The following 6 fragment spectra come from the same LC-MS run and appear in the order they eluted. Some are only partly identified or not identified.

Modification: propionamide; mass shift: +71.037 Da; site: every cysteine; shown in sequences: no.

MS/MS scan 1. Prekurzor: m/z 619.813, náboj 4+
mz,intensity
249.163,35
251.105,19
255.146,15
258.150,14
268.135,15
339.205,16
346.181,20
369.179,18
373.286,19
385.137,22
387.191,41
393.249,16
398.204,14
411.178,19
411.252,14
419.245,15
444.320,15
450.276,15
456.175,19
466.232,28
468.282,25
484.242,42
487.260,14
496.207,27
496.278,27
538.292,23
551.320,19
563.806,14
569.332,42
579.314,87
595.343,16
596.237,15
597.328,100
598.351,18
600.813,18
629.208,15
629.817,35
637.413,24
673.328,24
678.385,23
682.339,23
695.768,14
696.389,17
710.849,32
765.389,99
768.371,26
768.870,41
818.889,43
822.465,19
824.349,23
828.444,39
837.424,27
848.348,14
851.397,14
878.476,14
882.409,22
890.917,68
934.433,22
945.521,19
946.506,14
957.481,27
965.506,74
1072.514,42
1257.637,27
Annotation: b2 258.150, b3-H2O 369.179, y3 373.286, internal-EDS[Dehydrated]A 385.137, b3 387.191, y4 444.320, b4-H2O 466.232, internal-KEPI 468.282, b4 484.242, a5 569.332, b5-H2O 579.314, b5 597.328, y11++ 600.813, b6-H2O 678.385, b6 696.389, y13++ 710.849, y14++ 768.371, y14++ 13C 768.870, y15++ 818.889, y8 828.444, b16++ 882.409, y17++ 890.917, y9 957.481, y10 1072.514, y12 1257.637
Peptide: EKEPIVGSTDYGKDEDS[Dehydrated]AEALLK (45%) / EKEPIVGSTDYGKDEDSAE[Dehydrated]ALLK (30%) / EKEPIVGSTDYGKDED[Dehydrated]SAEALLK (10%)
Protein match: Spectrin alpha chain, non-erythrocytic 1 (SPTAN1, Q13813); Protein's organism: Homo sapiens

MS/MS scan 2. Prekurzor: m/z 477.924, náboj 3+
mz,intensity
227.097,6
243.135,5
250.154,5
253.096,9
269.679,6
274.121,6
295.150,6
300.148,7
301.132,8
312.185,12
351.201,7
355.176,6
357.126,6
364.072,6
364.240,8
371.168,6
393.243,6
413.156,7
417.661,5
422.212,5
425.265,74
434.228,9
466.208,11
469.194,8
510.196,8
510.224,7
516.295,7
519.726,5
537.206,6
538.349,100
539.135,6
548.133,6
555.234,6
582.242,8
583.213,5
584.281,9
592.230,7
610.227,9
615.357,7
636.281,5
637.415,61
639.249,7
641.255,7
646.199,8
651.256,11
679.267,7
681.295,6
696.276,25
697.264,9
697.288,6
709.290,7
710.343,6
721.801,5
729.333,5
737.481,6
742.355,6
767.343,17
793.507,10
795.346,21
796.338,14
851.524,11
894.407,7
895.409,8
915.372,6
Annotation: y4++ 269.679, y2-NH3 295.150, internal-WGG 301.132, y3 425.265, y4 538.349, b5 582.242, y5 637.415, b6 639.249, b7 696.276, y7 793.507, b8 795.346, b9 894.407, b9 13C 895.409
Peptide: NS[Dehydrated]PDWGGVVILHR (45%) / NSPD[Dehydrated]WGGVVILHR (40%)
Protein match: Alanyl-tRNA editing protein Aarsd1 (AARSD1, Q9BTE6); Protein's organism: Homo sapiens

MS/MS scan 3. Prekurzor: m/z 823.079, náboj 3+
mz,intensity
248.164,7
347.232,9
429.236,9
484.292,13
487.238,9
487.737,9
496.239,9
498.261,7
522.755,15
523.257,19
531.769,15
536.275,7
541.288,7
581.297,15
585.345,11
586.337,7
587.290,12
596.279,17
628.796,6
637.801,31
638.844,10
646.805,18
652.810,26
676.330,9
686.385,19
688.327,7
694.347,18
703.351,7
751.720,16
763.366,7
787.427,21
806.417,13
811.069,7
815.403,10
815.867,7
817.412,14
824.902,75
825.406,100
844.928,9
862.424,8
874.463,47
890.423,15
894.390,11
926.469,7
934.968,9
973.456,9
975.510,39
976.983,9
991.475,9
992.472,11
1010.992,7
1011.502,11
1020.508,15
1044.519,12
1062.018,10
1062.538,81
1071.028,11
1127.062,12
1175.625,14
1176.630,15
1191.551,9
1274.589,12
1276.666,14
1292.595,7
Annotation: y2 248.164, y3 347.232, b4 429.236, y4 484.292, b5-H2O 498.261, y10-NH3++ 523.257, y10++ 531.769, b6-H2O 581.297, y5 585.345, y12++ 638.844, y6 686.385, y13-H2O++ 694.347, y13++ 703.351, y7 787.427, prec-NH3+++ 817.412, y17-NH3++ 844.928, a9 862.424, y8 874.463, b9 890.423, y18-NH3++ 926.469, y18++ 934.968, b10-H2O 973.456, y9 975.510, b10 991.475, b10 13C 992.472, y20-H2O++ 1010.992, y20-NH3++ 1011.502, b11-H2O 1044.519, y21-NH3++ 1062.018, y10 1062.538, y22++ 1127.062, y11 1175.625, y11 13C 1176.630, b12 1191.551, b13-H2O 1274.589, y12 1276.666, b13 1292.595
Peptide: DVLTST[Dehydrated]YGATAETLSTSTTTHVTK (55%) / DVLTS[Dehydrated]TYGATAETLSTSTTTHVTK (30%)
Protein match: Band 4.1-like protein 1 (EPB41L1, Q9H4G0); Protein's organism: Homo sapiens

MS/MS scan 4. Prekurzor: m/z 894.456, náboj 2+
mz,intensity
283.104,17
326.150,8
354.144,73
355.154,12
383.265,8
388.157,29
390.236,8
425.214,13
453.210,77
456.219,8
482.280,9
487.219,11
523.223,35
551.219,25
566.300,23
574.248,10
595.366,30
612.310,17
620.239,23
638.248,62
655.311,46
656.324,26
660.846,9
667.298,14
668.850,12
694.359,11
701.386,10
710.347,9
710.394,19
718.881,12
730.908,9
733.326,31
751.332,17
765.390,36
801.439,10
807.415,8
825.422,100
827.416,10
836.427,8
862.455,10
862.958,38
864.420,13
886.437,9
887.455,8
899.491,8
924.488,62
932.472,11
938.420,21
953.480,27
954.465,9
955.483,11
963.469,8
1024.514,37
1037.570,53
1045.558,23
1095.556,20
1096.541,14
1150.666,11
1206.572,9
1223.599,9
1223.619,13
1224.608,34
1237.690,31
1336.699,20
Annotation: internal-LLVG 383.265, b3 388.157, a4 523.223, b4 551.219, b5-H2O 620.239, b5 638.248, y5 655.311, b6-H2O 733.326, b6 751.332, y7-H2O 807.415, y7 825.422, a7 836.427, b7 864.420, y8 924.488, b8 963.469, y9 1037.570, y10 1150.666, y11 1237.690
Peptide: [Formyl]-LMDYSLLVGIHDVER (80%)

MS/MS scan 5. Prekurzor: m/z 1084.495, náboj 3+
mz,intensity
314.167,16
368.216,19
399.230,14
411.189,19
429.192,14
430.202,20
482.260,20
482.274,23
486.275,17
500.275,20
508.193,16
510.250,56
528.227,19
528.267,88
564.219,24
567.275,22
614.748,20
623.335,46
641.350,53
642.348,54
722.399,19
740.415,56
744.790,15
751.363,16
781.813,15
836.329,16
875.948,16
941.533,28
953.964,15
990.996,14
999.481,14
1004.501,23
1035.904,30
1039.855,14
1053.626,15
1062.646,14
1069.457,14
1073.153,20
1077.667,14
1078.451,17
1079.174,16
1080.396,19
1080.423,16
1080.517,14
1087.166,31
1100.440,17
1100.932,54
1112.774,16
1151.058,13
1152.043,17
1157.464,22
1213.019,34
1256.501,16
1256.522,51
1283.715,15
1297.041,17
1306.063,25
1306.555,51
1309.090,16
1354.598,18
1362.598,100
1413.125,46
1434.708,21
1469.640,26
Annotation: b3 314.167, b4-H2O 411.189, b4 429.192, b5-H2O 510.250, b5 528.267, y4 564.219, b6-H2O 623.335, b6 641.350, b7-H2O 722.399, b7 740.415, y7 836.329, b19-NH3++ 1004.501, b10 1053.626, y9 1080.396, b21++ 1151.058, y21++ 1213.019, y22++ 1256.522, y23-H2O++ 1297.041, y23++ 1306.063, y23++ 13C 1306.555, y24++ 1362.598, y26++ 1469.640
Peptide: EALDVIVSLLEEHGQGGNYFEDANSCHSF (90%)
Calculated monoisotopic mass: 3250.4513 Da; Bond coverage: 11 of 28; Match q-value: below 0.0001; Protein match: Secernin-1 (SCRN1, Q12765); Protein's organism: Homo sapiens; Order not shown by the fragments: E1-L3, E11-F20, A23-S25, C26-F29

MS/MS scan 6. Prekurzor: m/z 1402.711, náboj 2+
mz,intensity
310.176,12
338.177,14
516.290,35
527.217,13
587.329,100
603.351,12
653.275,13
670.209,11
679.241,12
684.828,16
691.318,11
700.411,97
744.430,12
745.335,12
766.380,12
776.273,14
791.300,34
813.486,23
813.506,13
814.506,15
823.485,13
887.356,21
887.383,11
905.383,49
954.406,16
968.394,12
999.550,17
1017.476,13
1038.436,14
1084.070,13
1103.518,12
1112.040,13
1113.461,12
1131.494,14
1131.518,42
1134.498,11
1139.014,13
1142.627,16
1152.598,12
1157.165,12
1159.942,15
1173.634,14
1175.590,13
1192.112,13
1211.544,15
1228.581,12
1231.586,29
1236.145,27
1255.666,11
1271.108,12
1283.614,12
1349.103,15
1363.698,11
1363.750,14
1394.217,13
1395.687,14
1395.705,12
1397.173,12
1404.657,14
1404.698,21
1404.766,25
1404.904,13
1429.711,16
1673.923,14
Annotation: y4 516.290, y5 587.329, y6 700.411, b7 791.300, b8-NH3 887.356, a10 1103.518, b10 1131.518, prec-NH3++ 1394.217, y15 1673.923
Peptide: CATDTNNIQVVFDAVTDIIIANNLR (85%)
Calculated monoisotopic mass: 2803.4174 Da; Bond coverage: 5 of 24; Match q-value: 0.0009; Protein match: Guanine nucleotide-binding protein G(o) subunit alpha (GNAO1, P09471); Protein's organism: Homo sapiens; Order not shown by the fragments: C1-N7, I8-V10, V11-I19, N22-R25

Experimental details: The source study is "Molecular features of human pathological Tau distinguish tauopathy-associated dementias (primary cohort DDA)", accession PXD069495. Organism(s): Homo sapiens. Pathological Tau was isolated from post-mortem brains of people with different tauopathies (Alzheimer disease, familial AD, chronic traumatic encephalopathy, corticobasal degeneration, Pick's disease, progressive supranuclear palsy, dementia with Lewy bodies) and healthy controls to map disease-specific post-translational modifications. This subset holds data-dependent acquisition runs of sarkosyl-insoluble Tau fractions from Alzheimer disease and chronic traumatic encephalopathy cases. Experimental condition: material: cerebral cortex; clinical group: chronic traumatic encephalopathy; extract: sarkosyl-insoluble fraction. Enzyme: trypsin. Instrument: timsTOF Pro.